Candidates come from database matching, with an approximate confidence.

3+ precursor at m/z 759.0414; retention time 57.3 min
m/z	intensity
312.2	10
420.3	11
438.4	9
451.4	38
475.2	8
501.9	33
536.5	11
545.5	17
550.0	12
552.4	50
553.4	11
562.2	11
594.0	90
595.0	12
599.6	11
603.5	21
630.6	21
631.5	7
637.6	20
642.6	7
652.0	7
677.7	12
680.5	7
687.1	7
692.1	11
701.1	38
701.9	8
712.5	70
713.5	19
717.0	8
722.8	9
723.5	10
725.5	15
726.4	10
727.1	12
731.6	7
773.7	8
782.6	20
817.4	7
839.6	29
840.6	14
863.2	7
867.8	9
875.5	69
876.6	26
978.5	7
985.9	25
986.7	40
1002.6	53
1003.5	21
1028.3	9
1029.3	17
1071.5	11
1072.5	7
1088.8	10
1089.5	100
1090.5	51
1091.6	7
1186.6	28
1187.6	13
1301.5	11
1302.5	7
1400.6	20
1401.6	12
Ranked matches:
  [+304.2054]-DGTFNYSPDVYC[+57.0215]TK[+304.2054] (confidence 99%)
Modified residues: an iTRAQ 8-plex tag on the N-terminus, carbamidomethylation on C12 and an iTRAQ 8-plex tag on K14
Theoretical neutral mass: 2274.1088 Da
Mass error: -2.8 ppm
Intensity explained: 65%
Bond coverage: 9 of 13
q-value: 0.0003
Protein match: Unk zinc finger (Unk, D3ZV40)
Location: 167-180
Observed mass: 2274.102 Da
Peaks accounted for:
b1	420.3
y4²⁺	438.4
y1	451.4
b6²⁺	501.9
b7²⁺ or y6²⁺	545.5
y2	552.4
y2 13C	553.4
y7²⁺ or b8²⁺	594.0
y8²⁺	637.6
b10-H2O²⁺	692.1
b10²⁺	701.1
y3	712.5
y3 13C	713.5
b4	725.5
b11²⁺	782.6
b5	839.6
b5 13C	840.6
y4	875.5
y4 13C	876.6
b6	1002.6
b6 13C	1003.5
y6 or b7	1089.5
b8 or y7	1186.6
b9	1301.5
b9 13C	1302.5
b10	1400.6
b10 13C	1401.6

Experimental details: Species: Rattus rattus. The peptides come from proteins digested with trypsin. Data were collected with CID fragmentation on LTQ Orbitrap Velos. The fragment scans are low resolution (about ±0.5 m/z).